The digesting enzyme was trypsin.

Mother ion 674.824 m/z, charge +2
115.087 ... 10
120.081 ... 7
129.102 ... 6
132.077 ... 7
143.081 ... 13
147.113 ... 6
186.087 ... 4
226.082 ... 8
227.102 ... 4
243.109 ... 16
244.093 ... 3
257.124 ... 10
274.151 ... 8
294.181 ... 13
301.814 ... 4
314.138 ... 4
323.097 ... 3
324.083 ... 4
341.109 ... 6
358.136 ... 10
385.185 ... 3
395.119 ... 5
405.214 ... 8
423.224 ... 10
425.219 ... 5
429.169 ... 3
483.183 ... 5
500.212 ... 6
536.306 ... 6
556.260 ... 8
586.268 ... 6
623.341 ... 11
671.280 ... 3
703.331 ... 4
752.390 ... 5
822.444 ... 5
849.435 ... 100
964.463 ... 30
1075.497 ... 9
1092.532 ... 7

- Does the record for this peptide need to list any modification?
  The answer is no.

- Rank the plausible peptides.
  AANQDPESIEFK 0.99

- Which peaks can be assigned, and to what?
  147.113 = y1, 294.181 = y2, 423.224 = y3, 536.306 = y4, 623.341 = y5, 752.390 = y6, 849.435 = y7, 425.219 = y7++, 964.463 = y8, 1092.532 = y9, 143.081 = b2, 257.124 = b3, 385.185 = b4, 500.212 = b5, 129.102 = y1-H2O, 405.214 = y3-H2O, 1075.497 = y9-NH3, 483.183 = b5-NH3, 115.087 = a2, 186.087 = internal AN, 227.102 = internal PE, 243.109 = internal NQ, 244.093 = internal QD, 358.136 = internal NQD, 556.260 = internal PESIE, 703.331 = internal PESIEF, 120.081 = Imm-F

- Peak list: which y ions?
  y1, y2, y3, y4, y5, y6, y7, y8 and y9.